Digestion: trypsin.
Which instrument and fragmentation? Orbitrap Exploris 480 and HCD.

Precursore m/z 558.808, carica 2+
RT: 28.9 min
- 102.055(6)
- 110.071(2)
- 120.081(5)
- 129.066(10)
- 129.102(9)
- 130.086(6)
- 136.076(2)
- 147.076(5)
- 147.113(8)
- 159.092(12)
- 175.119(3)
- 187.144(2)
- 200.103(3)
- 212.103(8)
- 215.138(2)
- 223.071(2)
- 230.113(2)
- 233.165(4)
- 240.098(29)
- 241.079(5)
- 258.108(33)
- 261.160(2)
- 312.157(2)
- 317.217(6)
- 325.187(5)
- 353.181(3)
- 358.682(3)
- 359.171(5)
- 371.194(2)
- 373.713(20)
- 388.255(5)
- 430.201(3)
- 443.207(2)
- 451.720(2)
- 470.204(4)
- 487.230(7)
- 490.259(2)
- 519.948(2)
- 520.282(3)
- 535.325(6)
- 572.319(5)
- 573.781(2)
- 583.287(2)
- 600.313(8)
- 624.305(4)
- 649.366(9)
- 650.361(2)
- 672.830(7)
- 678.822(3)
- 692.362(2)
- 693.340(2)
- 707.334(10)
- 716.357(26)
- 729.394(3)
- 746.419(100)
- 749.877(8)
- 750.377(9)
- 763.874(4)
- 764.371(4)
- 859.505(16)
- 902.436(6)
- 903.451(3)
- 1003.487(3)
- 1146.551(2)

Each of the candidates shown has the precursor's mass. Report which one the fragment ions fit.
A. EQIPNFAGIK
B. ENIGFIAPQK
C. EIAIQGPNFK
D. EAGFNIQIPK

Option A. The b and y ions that match come to 11 for A, 1 for B, 1 for C and 3 for D.

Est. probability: 99%
Assignments: a1 102.06 | Imm-F 120.08 | internal AG 129.07 | y1-H2O 129.10 | y1-NH3 130.09 | y1 147.11 | internal PN 212.10 | a2 230.11 | b2-H2O 240.10 | b2-NH3 241.08 | b2 258.11 | y3 317.22 | y6^2 325.19 | b3-H2O 353.18 | internal PNF 359.17 | b3 371.19 | y7^2 373.71 | y4 388.26 | internal PNFAG 487.23 | y5 535.33 | internal PNFAGI 600.31 | y6 649.37 | y7-NH3 729.39 | y7 746.42 | y8 859.51